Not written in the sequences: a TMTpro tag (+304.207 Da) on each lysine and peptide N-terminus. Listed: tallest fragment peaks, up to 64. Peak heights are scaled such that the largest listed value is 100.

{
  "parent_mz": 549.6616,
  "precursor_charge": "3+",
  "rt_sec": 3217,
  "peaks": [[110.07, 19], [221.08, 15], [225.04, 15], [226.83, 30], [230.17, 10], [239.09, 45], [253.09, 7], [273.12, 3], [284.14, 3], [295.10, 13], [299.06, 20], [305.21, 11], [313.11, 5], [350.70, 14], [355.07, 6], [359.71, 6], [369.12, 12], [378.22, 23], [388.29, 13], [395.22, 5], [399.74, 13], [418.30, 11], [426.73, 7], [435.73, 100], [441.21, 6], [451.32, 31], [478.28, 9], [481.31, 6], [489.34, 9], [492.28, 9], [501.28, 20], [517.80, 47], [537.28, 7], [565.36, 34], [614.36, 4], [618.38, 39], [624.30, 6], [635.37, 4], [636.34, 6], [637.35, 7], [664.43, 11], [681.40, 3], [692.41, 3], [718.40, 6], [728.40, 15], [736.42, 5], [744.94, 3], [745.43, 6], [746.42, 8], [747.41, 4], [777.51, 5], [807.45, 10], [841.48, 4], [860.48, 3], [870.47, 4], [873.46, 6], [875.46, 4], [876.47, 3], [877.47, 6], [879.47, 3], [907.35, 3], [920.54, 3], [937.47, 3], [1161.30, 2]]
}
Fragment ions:
y1	451.32
y2	565.36
y3	664.43
y4	777.51
b1	418.30
b2	489.34
b3	618.38
b4^2	378.22
b5	870.47
b5^2	435.73
b6^2	492.28
b5-H2O^2	426.73
H immonium	110.07
whole tag	305.21
Proposed sequence: LAEHDLVNK
How sure: 99%
Other candidates: none
PTMs: only the fixed ones | Calculated mass: 1645.9649 Da | Precursor error: -1.1 ppm | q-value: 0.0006 | From protein: Similar to ATP dependent helicase (Bd0255, Q6MR44) | Observed mass: 1645.963 Da | Residues whose order the peaks leave open: none
Probable co-eluting peptide: ATGTTAINLPAGTR, 3+, precursor 549.98. Ions: y5 501.28, b4 635.37, y7 728.40, b5 736.42, b6 807.45, y8 841.48, b7 920.54

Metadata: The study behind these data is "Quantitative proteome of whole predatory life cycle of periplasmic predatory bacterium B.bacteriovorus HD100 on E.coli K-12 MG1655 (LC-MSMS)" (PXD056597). Organism: Bdellovibrio bacteriovorus HD100. Experimental condition: strain: HD100 and K-12 MG1655; material: cell pellet; genotype: wild type; medium: Ca/HEPES buffer. Protease: trypsin. Which instrument? Orbitrap Fusion Lumos.